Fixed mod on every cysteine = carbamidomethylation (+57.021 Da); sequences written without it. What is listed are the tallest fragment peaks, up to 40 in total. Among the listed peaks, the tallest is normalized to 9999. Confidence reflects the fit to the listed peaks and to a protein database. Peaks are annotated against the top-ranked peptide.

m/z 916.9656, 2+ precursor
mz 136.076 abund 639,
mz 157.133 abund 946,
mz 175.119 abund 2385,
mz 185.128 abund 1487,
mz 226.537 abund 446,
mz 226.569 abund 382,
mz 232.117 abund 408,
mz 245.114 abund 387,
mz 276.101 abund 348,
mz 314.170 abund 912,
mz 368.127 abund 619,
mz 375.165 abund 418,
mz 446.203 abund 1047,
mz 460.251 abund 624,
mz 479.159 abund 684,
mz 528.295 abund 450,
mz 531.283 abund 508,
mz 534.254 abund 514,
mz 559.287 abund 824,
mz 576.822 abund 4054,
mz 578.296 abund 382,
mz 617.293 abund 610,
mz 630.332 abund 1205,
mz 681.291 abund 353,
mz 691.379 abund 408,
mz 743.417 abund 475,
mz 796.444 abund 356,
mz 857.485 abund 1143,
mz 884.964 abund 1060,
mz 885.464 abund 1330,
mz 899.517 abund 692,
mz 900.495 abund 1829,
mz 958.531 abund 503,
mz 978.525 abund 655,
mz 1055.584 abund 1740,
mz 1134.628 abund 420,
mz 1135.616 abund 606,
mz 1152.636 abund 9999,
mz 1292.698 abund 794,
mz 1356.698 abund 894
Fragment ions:
y1 175.119
y4 460.251
y9 857.485
y10 958.531
y11 1055.584
y11^2 528.295
y12 1152.636
y12^2 576.822
y14 1356.698
b2 185.128
b3 314.170
b5 534.254
b6 681.291
y12-18 1134.628
y12-17 1135.616
y14-64 1292.698
b6-64 617.293
a2 157.133
precursor-64^2 884.964
internal YGM[Oxidation] 368.127
imm. Y 136.076
precursor-64^2 iso1 885.464
What it could be:
1) ALEYGM[Oxidation]PPTGGLGIGIDR	near certain
Molecular formula: C80H129N21O26S; Precursor mass error: +1.5 ppm; Matched intensity: 74%; Source protein: Lysine--tRNA ligase (lysS, H9UDF1); Position in protein: 444-461; Organism: Fervidobacterium pennivorans; Neutral mass: 1831.917 Da; Residues whose order the peaks leave open: A1-L2, G10-I14, G15-D17

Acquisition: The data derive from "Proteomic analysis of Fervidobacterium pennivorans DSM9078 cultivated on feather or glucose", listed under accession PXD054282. Source species: Fervidobacterium pennivorans DSM 9078. The sample: strain: DSM 9078; genome: CP003260. Digestion protease: trypsin. Mass spectrometer used: Orbitrap Exploris 480.